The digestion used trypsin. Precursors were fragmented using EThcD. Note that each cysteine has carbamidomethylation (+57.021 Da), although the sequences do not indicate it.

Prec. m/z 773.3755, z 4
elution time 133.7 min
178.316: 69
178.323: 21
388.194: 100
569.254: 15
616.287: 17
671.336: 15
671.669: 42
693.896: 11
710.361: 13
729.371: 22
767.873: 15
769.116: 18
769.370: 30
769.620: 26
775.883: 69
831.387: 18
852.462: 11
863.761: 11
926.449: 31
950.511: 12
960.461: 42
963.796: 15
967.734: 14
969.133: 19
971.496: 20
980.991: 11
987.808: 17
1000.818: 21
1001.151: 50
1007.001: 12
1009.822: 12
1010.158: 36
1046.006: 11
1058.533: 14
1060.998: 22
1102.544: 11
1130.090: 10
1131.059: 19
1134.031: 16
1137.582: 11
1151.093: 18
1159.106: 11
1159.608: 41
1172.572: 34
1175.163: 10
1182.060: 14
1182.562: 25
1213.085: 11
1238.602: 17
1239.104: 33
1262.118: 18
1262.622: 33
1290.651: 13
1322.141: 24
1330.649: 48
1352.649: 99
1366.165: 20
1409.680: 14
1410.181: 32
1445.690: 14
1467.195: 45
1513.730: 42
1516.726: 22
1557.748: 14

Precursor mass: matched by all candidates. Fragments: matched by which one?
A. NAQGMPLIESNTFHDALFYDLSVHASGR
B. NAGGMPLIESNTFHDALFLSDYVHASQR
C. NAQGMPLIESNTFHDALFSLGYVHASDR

It is C, NAQGMPLIESNTFHDALFSLGYVHASDR.

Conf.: confident
What each peak is: c4 (388.19); z5 (569.25); c6 (616.29); z13^2 (710.36); c7 (729.37); z14^2 (767.87); parent-NH3^4 (769.12); parent-NH3^4 iso1 (769.37); parent-NH3^4 iso2 (769.62); y14^2 (775.88); z7 (831.39); y23^3 (863.76); y25^3 (926.45); z17^2 (960.46); z26^3 (963.80); y26^3 (969.13); c9 (971.50); c19^2 (1046.01); c10 (1058.53); z19^2 (1061.00); c20^2 (1102.54); c21^2 (1131.06); c11 (1172.57); z21^2 (1182.06); z21^2 iso1 (1182.56); z22^2 (1238.60); z22^2 iso1 (1239.10); c23^2 (1262.12); c23^2 iso1 (1262.62); b24^2 (1322.14); c24^2 (1330.65); z24^2 (1352.65); c25^2 (1366.17); c26^2 (1409.68); c26^2 iso1 (1410.18); c27^2 (1467.20); c14 (1557.75)